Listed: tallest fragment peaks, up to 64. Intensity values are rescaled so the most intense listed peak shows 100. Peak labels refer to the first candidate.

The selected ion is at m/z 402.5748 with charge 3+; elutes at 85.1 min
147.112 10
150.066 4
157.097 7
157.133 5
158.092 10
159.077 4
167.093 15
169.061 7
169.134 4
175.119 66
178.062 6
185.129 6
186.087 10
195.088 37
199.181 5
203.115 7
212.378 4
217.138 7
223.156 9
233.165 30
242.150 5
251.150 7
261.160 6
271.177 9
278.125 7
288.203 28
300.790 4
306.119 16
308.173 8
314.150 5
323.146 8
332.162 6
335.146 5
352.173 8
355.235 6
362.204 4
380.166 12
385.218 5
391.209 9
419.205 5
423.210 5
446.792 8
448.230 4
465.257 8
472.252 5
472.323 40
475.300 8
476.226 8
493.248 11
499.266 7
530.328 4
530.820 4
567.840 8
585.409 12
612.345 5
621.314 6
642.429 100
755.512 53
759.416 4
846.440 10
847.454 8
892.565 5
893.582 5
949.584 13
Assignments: 175.119 -> y1 +R, 288.203 -> y2 +L, 472.323 -> y4 +AL, 585.409 -> y5 +L, 642.429 -> y6 +G, 755.512 -> y7 +I, 892.565 -> y8 +H, 446.792 -> y8^2, 949.584 -> y9 +G, 475.300 -> y9^2, 567.840 -> y11^2 +GQ, 621.314 -> b7, 158.092 -> y1-NH3, 271.177 -> y2-NH3, 530.820 -> y10-NH3^2, 157.133 -> internal LA-CO, 167.093 -> internal GH-CO, 185.129 -> internal LA, 186.087 -> internal GQ, 195.088 -> internal GH, 223.156 -> internal HI-CO, 242.150 -> internal GLA, 251.150 -> internal HI, 308.173 -> internal GHI, 323.146 -> internal QGH, 355.235 -> internal IGLA, 380.166 -> internal GQGH
Peptide call: AGQGHIGLALLR, probability 99%
Mods: none
Molecular formula: C53H92N18O14
Monoisotopic mass: 1204.7040 Da
Precursor mass error: -1.2 ppm
Intensity explained: 66%
Cleavages seen: 9 of 11
Protein match: Iron-sulfur cluster assembly factor IBA57, mitochondrial (Iba57, D4ADG2)
Species: Rattus norvegicus

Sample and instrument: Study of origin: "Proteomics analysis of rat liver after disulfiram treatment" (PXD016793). The sample material stems from Rattus norvegicus. Sample details: strain: Sprague-Dawley; material: liver; treatment: none (standard diet alone); dose: 0 mg/kg body weight; medium: standard diet; time: 12 weeks. Digested with trypsin. The spectra come from Q Exactive, and fragmentation was by HCD.